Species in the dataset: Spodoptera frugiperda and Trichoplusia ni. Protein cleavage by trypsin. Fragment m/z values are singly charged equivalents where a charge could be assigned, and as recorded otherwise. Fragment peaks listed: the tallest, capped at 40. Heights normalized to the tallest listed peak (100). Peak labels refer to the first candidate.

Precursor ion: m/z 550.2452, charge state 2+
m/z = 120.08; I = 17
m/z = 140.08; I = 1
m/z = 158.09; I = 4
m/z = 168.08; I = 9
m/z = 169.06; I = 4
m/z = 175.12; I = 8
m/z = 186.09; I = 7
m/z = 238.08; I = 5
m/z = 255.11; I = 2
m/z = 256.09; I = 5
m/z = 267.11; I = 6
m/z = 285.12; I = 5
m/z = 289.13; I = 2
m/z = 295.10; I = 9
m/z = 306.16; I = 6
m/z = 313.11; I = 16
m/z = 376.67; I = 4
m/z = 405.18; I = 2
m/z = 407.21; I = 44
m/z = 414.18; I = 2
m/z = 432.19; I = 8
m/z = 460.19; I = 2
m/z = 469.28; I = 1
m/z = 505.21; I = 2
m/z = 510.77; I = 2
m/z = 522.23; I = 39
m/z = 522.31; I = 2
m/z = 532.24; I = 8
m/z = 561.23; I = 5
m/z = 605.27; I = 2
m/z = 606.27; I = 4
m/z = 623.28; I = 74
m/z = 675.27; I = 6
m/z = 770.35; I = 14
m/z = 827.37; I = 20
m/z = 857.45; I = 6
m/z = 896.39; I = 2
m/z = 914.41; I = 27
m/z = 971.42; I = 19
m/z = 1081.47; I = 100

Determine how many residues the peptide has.
The peptide is 10 residues long.

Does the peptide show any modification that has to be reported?
Yes, modified as follows: deamidation on N7.

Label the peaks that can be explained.
175.12 → y1 +R
306.16 → y2 +M
407.21 → y3 +T
522.23 → y4 +N[Deamidated]
623.28 → y5 +T
770.35 → y6 +F
827.37 → y7 +G
914.41 → y8 +S
971.42 → y9 +G
186.09 → b2 +QG
289.13 → y2-NH3
505.21 → y4-NH3
605.27 → y5-H2O
376.67 → y6-H2O^2
405.18 → y7-H2O^2
896.39 → y8-H2O
168.08 → b2-H2O
169.06 → b2-NH3
255.11 → b3-H2O
256.09 → b3-NH3
313.11 → b4-NH3
460.19 → b5-NH3
561.23 → b6-NH3
675.27 → b7-H2O
158.09 → a2
120.08 → imm(F)

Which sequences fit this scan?
QGSGFTN[Deamidated]TMR (99%)

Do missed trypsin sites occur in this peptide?
Missed sites: 0.

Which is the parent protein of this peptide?
Pyruvate kinase (LOC118268310, A0A9R0F6L5, Spodoptera frugiperda), residues 531 to 540; the same sequence is also encoded elsewhere (other genes: 4).